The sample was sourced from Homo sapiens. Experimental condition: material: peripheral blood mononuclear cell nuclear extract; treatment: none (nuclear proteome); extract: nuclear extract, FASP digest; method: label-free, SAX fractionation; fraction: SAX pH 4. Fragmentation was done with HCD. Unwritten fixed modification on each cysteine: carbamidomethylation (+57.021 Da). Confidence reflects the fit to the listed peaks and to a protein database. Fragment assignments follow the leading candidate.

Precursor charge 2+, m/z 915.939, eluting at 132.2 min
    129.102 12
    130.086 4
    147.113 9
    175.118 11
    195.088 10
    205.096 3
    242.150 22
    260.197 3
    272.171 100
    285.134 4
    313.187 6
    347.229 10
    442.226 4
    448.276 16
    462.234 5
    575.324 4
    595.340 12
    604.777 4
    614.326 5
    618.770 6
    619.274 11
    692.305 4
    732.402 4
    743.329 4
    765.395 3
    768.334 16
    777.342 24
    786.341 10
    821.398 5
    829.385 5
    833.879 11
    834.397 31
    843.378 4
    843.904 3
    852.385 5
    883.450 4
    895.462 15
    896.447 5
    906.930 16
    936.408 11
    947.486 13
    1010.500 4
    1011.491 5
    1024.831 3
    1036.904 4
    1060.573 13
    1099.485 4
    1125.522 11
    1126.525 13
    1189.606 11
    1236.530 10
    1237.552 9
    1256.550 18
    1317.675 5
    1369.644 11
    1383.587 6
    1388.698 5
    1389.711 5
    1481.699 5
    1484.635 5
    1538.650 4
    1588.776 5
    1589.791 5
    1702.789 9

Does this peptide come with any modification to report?
Modifications to report: none.

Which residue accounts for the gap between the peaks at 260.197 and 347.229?
Taking the difference yields 87.032, in agreement with serine (S), residue mass 87.032.

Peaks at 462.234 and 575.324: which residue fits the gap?
Peak-to-peak difference 113.090; matches leucine or isoleucine (L/I), residue mass 113.084.

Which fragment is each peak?
  147.11 y1 +K
  260.20 y2 +I
  347.23 y3 +S
  448.28 y4 +T
  595.34 y5 +F
  732.40 y6 +H
  895.46 y7 +Y
  1010.50 y8 +D
  1125.52 y9 +D
  1256.55 y10 +M
  1369.64 y11 +L
  1702.79 y14 +GFE
  462.23 b4
  575.32 b5 +L
  821.40 b7 +MD
  936.41 b8 +D
  1099.49 b9 +Y
  1236.53 b10 +H
  618.77 b10^2
  1383.59 b11 +F
  692.31 b11^2
  1484.64 b12 +T
  786.34 b13^2 +S
  129.10 y1-H2O
  130.09 y1-NH3
  843.38 y14-NH3^2
  777.34 b13-H2O^2
  833.88 b14-H2O^2
  906.93 parent-H2O^2
  205.10 GF internal
  285.13 HF internal
  1126.53 y9 isotope

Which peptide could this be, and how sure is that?
KGFELMDDYHFTSIK, very high, 99%
Likely interfering peptide: LQAEAQELLGYQVDPR (2+, m/z 915.48): y1 175.12, b2 242.15, y2 272.17, b3 313.19, b4 442.23, y5 614.33, b8 883.45, y9 1060.57, y11 1317.68